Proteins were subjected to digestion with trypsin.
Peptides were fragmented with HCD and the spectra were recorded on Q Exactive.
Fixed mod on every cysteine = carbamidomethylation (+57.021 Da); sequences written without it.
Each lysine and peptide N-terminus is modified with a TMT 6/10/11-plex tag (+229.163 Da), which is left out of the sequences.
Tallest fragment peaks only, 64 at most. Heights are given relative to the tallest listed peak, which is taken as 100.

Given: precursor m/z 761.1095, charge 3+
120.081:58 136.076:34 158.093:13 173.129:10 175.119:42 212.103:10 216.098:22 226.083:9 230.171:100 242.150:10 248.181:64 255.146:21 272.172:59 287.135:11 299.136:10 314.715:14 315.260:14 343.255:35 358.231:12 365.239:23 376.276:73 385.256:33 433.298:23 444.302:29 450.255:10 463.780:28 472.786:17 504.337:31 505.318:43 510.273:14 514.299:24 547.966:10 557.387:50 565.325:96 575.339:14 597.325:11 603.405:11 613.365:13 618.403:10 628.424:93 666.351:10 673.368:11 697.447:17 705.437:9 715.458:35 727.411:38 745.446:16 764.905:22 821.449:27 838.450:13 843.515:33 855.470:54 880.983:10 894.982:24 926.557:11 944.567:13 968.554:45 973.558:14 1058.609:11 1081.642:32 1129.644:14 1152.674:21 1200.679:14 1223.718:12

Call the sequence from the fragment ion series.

The uncharged mass of the precursor at m/z 761.1095 (3+) is 2280.307 Da.

Starting from water plus a proton (19.018), the y series reads from the C-terminus:
y1 175.119: +156.101 = R
y2 272.172: +97.053 = P
y3 385.256: +113.084 = L/I
y4 514.299: +129.043 = E
y5 613.365: +99.066 = V
y6 727.411: +114.046 = N
y7 855.470: +128.059 = Q
y8 968.554: +113.084 = L/I
y9 1081.642: +113.088 = L/I
y10 1152.674: +71.032 = A
y11 1223.718: +71.044 = A
Last y ion to MH+: 1057.60 = a stretch that the mass alone does not identify

b ions, from the N-terminus, starting at a proton (1.007):
b1 343.255: +342.248 = L/I with the terminal +229.16
b2 444.302: +101.047 = T
b3 557.387: +113.085 = L/I
b4 628.424: +71.037 = A
b5 715.458: +87.034 = S
b6 843.515: +128.057 = Q
b7 944.567: +101.052 = T
b8 1058.609: +114.042 = N
b9 1129.644: +71.035 = A
b10 1200.679: +71.035 = A

Peptide matched to the spectrum: LTLASQTNAALLQNVELPR, computed mass 2280.300 Da. The masses do not tell L from I, so that choice is not read from the ladders.

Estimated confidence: 99%
Peak identities:
m/z 175.119: y1
m/z 272.172: y2
m/z 385.256: y3
m/z 514.299: y4
m/z 613.365: y5
m/z 727.411: y6
m/z 855.470: y7
m/z 968.554: y8
m/z 1081.642: y9
m/z 1152.674: y10
m/z 1223.718: y11
m/z 343.255: b1
m/z 444.302: b2
m/z 557.387: b3
m/z 628.424: b4
m/z 715.458: b5
m/z 843.515: b6
m/z 944.567: b7
m/z 1058.609: b8
m/z 1129.644: b9
m/z 1200.679: b10
m/z 158.093: y1-NH3
m/z 255.146: y2-NH3
m/z 838.450: y7-NH3
m/z 697.447: b5-H2O
m/z 926.557: b7-H2O
m/z 315.260: a1
m/z 216.098: internal-SQ
m/z 242.150: internal-LQ
m/z 287.135: internal-ASQ
m/z 230.171: whole tag